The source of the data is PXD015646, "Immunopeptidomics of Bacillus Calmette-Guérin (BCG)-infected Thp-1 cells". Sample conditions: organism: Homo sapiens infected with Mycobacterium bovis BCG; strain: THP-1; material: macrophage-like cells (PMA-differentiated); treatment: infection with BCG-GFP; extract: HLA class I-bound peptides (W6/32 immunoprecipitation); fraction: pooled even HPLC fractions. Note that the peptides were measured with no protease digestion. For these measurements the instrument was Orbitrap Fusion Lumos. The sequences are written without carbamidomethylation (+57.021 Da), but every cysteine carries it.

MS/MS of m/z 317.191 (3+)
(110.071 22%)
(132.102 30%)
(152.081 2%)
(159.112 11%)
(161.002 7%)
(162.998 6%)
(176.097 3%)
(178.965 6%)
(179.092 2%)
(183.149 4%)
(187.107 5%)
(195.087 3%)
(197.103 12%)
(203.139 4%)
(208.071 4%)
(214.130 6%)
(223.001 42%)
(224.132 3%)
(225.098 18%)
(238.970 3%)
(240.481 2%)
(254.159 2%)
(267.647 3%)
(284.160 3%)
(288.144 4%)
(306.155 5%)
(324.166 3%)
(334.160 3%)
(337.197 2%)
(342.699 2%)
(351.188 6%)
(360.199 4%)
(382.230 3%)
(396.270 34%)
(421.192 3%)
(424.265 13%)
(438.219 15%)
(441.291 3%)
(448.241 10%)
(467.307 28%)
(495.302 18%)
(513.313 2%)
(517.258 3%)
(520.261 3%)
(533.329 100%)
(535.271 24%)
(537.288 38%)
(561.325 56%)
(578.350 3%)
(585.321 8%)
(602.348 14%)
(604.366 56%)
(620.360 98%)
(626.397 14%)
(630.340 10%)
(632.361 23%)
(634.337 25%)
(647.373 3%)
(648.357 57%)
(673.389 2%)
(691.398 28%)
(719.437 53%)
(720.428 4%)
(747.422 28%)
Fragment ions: 110.07 imm(H), 132.10 y1, 159.11 a2, 187.11 b2, 203.14 y2, 306.16 b3-18, 324.17 b3, 382.23 y7^2, 520.26 b5-17, 537.29 b5, 626.40 y6, 634.34 b6, 747.42 b7
Peptide: VSHGRPLAL
Reliability: very strong
Modified residues: none; Share of listed intensity explained: 19%; Cleavages seen: 6 of 8; Measured neutral mass: 948.551 Da; Stretches of unproven order: V1-S2, G4-R5